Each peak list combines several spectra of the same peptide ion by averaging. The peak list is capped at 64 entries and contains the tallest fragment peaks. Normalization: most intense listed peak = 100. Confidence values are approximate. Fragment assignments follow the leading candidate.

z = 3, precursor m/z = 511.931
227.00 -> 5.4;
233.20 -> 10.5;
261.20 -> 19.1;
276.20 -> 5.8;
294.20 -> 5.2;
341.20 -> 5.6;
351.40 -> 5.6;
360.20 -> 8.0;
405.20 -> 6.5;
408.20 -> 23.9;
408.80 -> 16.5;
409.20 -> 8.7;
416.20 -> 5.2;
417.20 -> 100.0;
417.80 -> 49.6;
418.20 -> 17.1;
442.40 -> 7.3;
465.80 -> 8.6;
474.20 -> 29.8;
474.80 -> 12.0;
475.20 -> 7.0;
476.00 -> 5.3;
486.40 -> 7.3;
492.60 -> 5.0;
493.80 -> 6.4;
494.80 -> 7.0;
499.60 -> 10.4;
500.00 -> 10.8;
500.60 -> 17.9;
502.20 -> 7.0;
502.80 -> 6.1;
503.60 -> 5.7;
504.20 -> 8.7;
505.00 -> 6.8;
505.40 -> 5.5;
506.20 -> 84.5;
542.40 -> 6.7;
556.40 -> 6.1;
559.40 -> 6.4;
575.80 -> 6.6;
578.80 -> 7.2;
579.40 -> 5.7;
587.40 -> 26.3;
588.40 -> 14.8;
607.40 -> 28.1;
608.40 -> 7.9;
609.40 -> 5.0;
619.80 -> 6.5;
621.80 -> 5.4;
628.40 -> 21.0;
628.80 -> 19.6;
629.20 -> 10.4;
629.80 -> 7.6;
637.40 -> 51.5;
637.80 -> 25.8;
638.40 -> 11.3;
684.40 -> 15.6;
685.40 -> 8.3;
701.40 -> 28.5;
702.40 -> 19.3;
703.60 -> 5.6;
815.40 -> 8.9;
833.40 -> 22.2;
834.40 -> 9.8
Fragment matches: 276.20 [y2 +EK], 405.20 [y3 +E], 607.40 [y5 +TT], 833.40 [y7 +PE], 637.40 [y12(2+)], 261.20 [b2 +IF], 360.20 [b3 +V], 587.40 [b6 +GGL], 701.40 [b7 +N], 815.40 [y7-18], 408.20 [y7-18(2+)], 684.40 [b7-17], 233.20 [a2], 417.20 [y7(2+) or b4], 474.20 [b5 or y8(2+)], 608.40 [y5+i], 685.40 [b7-17+i], 834.40 [y7+i]
ID: IFVGGLNPETTEEK, secure
PTMs: none; Molecular formula: C68H108N16O24; Calculated mass: 1532.7722 Da; Share of listed intensity explained: 43%; Order not fixed by the main ion series: I1-F2, G4-L6, P8-E9, E13-K14

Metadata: organism=Danio rerio. The peptide ions were fragmented by CID. Expect fragment mass errors of up to 0.5 m/z.